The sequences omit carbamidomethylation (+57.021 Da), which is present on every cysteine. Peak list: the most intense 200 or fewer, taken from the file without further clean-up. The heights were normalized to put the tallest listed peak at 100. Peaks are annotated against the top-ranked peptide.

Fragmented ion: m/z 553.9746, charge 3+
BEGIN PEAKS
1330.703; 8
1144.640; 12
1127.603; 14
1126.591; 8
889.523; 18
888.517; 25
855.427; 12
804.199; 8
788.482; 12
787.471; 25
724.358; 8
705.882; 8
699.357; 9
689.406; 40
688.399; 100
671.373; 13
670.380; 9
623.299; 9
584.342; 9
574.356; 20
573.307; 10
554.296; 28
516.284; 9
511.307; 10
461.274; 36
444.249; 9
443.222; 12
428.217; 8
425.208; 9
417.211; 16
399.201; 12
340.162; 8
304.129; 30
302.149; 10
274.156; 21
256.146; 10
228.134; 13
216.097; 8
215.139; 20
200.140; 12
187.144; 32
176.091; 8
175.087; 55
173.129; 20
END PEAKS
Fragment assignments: y4 (461.274); y5 (574.356); y6 (688.399); y7 (787.471); y8 (888.517); y11 (1144.640); b2 (215.139); b3 (417.211); b4 (516.284); b5 (573.307); y4-NH3 (444.249); y6-H2O (670.380); y6-NH3 (671.373); y11-NH3 (1127.603); b3-H2O (399.201); b8-H2O (855.427); a2 (187.144); internal-NI-CO (200.140); internal-NT (216.097); internal-NI (228.134); internal-W[Oxidation]V-CO (274.156); internal-W[Oxidation]V (302.149); internal-TW[Oxidation] (304.129); y6 isotope (689.406); y8 isotope (889.523)
Top hit: ITW[Oxidation]VGAQTVNINTVK
Match confidence: strong
Modified residues: oxidation on W3
Formula: C74H122N20O23
Mass error: +1.7 ppm
Explained intensity: 68%
Backbone bonds with an ion: 9 of 14
Protein match: SEA domain-containing protein (RvY_16129-2, A0A1D1VXD7)
Location: 439-453
Taxon: Ramazzottius varieornatus
Order not shown by the fragments: I1-T2, A6-Q7, N12-K15

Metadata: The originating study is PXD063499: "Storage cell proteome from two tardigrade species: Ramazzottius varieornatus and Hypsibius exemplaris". The study's record names Ramazzottius varieornatus and Hypsibius exemplaris. Sample details: material: storage cells; treatment: starved 48 h. Digest: trypsin. Mass spectrometer Orbitrap Exploris 480, fragmentation HCD.